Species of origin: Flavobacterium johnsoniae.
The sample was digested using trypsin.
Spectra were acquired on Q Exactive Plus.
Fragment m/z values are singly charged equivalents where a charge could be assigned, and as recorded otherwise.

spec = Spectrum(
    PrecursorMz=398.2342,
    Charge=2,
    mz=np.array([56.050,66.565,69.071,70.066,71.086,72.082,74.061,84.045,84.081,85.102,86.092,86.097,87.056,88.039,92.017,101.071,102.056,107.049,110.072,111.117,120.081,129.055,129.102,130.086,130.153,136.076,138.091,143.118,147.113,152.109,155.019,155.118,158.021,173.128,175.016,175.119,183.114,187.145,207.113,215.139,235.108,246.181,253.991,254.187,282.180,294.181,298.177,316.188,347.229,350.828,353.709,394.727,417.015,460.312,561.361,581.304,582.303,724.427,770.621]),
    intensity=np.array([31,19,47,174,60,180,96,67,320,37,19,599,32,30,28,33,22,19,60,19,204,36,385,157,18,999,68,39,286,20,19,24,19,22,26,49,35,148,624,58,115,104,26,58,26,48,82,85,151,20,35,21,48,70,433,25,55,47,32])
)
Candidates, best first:
- AYTITVK (secure)
Modifications: none | Elemental formula: C37H62N8O11 | Theoretical neutral mass: 794.4538 Da | Error: +0.1 ppm | Intensity explained: 75% | Backbone bonds with an ion: 6 of 6 | From protein: Six-hairpin glycosidase (Fjoh_4086, A5FCH4) | Protein positions: 535-541 | Organism: Flavobacterium johnsoniae | Observed mass: 794.454 Da
Annotation: 72.082 is imm. V, 74.061 is imm. T, 84.081 is imm. K-NH3, 86.097 is imm. L/I, 129.102 is y1-H2O, 130.086 is y1-NH3, 136.076 is imm. Y, 147.113 is y1, 187.145 is TI-CO internal, 207.113 is a2, 215.139 is TI internal, 235.108 is b2, 246.181 is y2, 298.177 is TIT-H2O internal, 316.188 is TIT internal, 347.229 is y3, 353.709 is y6-H2O++, 460.312 is y4, 561.361 is y5, 724.427 is y6